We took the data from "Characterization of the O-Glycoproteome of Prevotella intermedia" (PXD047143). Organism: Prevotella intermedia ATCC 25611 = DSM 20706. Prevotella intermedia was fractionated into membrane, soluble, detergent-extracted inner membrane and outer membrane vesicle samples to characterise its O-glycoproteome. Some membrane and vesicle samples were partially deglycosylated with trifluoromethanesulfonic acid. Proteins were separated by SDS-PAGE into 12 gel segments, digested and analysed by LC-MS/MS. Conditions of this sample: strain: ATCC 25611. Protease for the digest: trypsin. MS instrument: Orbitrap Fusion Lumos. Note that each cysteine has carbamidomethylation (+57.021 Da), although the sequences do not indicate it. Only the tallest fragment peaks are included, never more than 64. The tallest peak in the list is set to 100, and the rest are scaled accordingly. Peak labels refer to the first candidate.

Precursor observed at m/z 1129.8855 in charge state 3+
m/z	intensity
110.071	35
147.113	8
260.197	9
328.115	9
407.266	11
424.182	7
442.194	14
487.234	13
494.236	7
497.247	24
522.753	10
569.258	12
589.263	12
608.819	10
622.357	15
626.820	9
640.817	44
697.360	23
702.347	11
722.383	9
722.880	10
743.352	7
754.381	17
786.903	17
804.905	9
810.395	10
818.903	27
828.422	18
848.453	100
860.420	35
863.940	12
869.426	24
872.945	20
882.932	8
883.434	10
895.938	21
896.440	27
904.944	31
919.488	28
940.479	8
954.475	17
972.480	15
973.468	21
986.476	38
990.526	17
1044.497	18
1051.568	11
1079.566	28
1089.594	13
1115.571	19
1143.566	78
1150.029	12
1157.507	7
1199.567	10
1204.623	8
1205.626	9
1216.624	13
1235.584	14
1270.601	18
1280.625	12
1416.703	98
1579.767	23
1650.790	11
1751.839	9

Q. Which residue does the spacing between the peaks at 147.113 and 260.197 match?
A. Difference 113.084, in line with leucine or isoleucine (L/I) (residue mass 113.084).

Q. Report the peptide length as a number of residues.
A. Peptide length = 30 residues.

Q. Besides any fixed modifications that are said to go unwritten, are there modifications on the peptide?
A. Yes, this peptide carries oxidation on M5.

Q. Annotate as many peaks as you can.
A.
  147.11 y1
  260.20 y2
  407.27 y3
  622.36 y5
  848.45 y7
  919.49 y8
  990.53 y9
  1089.59 y10
  1204.62 y11
  1416.70 y13
  1579.77 y14
  1650.79 y15
  1751.84 y16
  497.25 b4
  743.35 b6
  973.47 b8
  487.23 b8 2+
  1044.50 b9
  522.75 b9 2+
  1143.57 b10
  1280.63 b11
  640.82 b11 2+
  697.36 b12 2+
  754.38 b13 2+
  818.90 b14 2+
  869.43 b15 2+
  904.94 b16 2+
  986.48 b17 2+
  1150.03 b20 2+
  1199.57 b21 2+
  1270.60 b23 2+
  1079.57 b10-CH4SO
  1216.62 b11-CH4SO
  810.40 b14-NH3 2+
  860.42 b15-H2O 2+
  895.94 b16-H2O 2+
  1115.57 a10
  328.12 int(PDD)
  442.19 int(PESQ)
  494.24 int(HLNE)
  569.26 int(PDDVAA)
  589.26 int(PESQF)
  702.35 int(PESQFI)
  110.07 imm(H)
  896.44 b16-H2O 2+ 13C
  1205.63 y11 13C

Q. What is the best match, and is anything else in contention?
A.
#1 RQPDM(+15.99)VMVAVHLNETAYPDDVAAPESQFIK 90%
#2 RQPDMVM(+15.99)VAVHLNETAYPDDVAAPESQFIK 5%
Same sequence; the site is what is uncertain.

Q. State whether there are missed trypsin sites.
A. The count is 1, after R1.